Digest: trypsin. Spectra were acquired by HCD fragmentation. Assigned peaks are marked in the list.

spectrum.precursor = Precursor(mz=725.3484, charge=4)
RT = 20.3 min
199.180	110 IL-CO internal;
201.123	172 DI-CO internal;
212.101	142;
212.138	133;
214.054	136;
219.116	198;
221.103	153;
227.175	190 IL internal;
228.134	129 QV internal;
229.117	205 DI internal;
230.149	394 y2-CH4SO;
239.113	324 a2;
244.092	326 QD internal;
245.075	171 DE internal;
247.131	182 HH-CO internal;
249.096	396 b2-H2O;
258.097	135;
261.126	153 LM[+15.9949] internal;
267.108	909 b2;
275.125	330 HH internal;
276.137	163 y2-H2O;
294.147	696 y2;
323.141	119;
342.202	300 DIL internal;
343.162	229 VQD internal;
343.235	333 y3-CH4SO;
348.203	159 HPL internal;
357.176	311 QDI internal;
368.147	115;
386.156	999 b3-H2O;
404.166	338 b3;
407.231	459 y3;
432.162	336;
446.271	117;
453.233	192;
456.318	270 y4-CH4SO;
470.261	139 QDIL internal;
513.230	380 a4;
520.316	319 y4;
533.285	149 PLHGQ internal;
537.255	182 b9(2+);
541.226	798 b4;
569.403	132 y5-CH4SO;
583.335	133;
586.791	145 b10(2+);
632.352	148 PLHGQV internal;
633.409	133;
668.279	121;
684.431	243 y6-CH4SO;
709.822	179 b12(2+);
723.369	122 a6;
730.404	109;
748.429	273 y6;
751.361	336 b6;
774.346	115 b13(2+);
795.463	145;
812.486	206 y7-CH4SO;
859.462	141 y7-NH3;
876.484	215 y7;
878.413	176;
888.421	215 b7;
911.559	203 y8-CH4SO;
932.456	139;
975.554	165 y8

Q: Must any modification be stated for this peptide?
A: Yes, the following: oxidation on M16 and oxidation on M23.

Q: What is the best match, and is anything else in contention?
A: HEHHPLHGQVMDEQTM[+15.9949]VQDILLM[+15.9949]K
Reliability: confident, 99%

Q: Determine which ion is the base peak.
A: Identity of m/z 386.156: b3-H2O - the first 3 residues (HEH), charge 1+ after loss of water.

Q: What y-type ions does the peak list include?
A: y2, y3, y4, y6, y7 and y8.

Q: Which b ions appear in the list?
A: b2, b3, b4, b6, b7, b9, b10, b12 and b13.

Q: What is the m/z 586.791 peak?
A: The identity of the m/z 586.791 peak is b10(2+): the first 10 residues (HEHHPLHGQV), charge 2+.